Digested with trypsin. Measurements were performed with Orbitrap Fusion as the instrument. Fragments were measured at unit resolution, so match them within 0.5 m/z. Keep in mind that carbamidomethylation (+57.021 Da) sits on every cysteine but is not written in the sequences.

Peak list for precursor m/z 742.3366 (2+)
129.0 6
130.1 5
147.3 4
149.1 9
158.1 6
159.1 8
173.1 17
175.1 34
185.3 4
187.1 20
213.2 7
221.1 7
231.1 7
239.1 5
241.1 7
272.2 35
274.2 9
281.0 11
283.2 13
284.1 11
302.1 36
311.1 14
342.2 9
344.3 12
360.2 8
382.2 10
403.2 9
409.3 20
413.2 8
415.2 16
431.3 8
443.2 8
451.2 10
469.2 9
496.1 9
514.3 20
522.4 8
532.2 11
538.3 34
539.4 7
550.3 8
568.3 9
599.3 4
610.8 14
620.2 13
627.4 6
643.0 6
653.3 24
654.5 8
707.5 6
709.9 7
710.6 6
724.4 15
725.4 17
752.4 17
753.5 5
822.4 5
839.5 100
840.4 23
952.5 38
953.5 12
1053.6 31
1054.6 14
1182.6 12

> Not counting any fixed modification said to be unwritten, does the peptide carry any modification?
No, none to report.

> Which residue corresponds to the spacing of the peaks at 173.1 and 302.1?
Gap of 129.0 observed, consistent with residue mass 129.0 for glutamate (E).

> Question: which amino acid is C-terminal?
R, arginine.

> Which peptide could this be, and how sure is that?
1. DGEETISVDEHPR | 99%

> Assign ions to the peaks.
y1 at 175.1, y2 at 272.2, y3 at 409.3, y4 at 538.3, y5 at 653.3, y6 at 752.4, y7 at 839.5, y8 at 952.5, y9 at 1053.6, y10 at 1182.6, b2 at 173.1, b3 at 302.1, b4 at 431.3, b5 at 532.2, y1-NH3 at 158.1, y7-NH3 at 822.4, b4-H2O at 413.2, b5-H2O at 514.3, b6-H2O at 627.4, a3 at 274.2, a4 at 403.2, y4 isotope at 539.4, y6 isotope at 753.5, y7 isotope at 840.4, y8 isotope at 953.5, y9 isotope at 1054.6

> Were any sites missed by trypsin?
None.

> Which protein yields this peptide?
Probable acetyl-CoA acetyltransferase (MSMEG_2207, A0QUH3), residues 214 to 226; the same sequence is also encoded elsewhere (other genes: 1).